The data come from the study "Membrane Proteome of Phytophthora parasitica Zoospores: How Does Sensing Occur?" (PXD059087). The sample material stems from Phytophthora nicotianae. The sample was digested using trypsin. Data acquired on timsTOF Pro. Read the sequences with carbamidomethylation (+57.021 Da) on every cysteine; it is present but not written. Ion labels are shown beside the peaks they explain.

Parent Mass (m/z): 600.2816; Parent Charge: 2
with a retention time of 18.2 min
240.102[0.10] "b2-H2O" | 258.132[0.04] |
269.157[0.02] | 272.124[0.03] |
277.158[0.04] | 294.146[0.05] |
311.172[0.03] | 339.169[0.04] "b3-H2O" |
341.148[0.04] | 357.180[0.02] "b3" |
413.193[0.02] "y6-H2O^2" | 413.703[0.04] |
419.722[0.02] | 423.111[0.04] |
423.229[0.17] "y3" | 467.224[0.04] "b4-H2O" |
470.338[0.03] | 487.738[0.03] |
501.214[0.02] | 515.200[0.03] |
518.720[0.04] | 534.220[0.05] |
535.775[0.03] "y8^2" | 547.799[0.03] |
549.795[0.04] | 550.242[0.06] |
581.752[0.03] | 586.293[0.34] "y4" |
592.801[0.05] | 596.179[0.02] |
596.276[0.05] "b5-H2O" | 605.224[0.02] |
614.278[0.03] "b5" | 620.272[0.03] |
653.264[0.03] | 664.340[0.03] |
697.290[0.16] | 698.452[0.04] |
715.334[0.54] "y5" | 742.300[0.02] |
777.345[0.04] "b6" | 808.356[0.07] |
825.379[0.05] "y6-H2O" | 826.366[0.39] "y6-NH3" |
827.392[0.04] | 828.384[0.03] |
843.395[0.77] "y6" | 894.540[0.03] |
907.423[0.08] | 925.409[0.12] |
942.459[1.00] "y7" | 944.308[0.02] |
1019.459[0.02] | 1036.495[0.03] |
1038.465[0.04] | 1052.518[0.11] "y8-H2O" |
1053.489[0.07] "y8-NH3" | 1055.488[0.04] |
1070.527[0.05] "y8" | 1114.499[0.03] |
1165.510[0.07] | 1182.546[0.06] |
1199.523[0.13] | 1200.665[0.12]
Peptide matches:
1. EQVQEYFEK, 0.99
PTMs: none | Chemical formula: C54H78N12O19 | Theoretical neutral mass: 1198.5506 Da | Mass error: -1.6 ppm | Matched intensity: 65% | Bond coverage: 6 of 8 | Precursor neutral mass: 1198.549 Da | Order taken from the database: F7-K9